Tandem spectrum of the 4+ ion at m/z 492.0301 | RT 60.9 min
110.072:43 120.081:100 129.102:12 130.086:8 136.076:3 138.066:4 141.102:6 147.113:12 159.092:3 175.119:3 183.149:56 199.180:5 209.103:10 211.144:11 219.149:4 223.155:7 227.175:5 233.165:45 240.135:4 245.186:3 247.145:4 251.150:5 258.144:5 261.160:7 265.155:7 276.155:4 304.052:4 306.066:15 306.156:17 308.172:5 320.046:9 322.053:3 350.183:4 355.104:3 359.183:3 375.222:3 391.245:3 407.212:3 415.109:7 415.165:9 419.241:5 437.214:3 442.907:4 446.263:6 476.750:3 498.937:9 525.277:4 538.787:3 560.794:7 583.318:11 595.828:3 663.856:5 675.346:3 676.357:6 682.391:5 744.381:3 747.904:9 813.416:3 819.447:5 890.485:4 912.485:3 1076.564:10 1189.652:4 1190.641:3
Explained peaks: 147.11 y1, 276.16 y2, 375.22 y3, 446.26 y4, 583.32 y5, 682.39 y6, 819.45 y7, 890.49 y8, 1076.56 y9, 538.79 y9++, 1189.65 y10, 663.86 y11++, 442.91 y11+++, 747.90 y13++, 498.94 y13+++, 261.16 b2, 129.10 y1-H2O, 130.09 y1-NH3, 258.14 y2-H2O, 233.17 a2, 183.15 internal LP-CO, 209.10 internal AH, 211.14 internal LP, 223.16 internal HI-CO, 251.15 internal HI, 306.16 internal PAH, 308.17 internal AHV, 419.24 internal IPAH, 437.21 internal HAVE, 676.36 internal PAHIWA, 110.07 H immonium, 120.08 F immonium, 159.09 W immonium
Best hit: FLPIPAHIWAHVHAVEK
Estimated probability: 99%
Alternatives: nothing close
Chemical formula: C96H141N25O20
Monoisotopic mass: 1964.0785 Da
Precursor mass error: +6.5 ppm
Explained intensity: 75%
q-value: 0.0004
Source protein: GH20802p (Dmel\CG2233, Q9W3L4)

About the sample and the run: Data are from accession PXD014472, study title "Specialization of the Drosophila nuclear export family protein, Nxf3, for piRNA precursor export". Species sampled: Drosophila melanogaster. Sample conditions: strain: w1118; material: ovary; genotype: wild type (control); time: 3-5 days old; treatment: Nxf3 immunoprecipitation; extract: anti-Nxf3 immunoprecipitate, on-bead trypsin digest. Protease: trypsin. Precursors were fragmented using HCD; instrument: Q Exactive HF.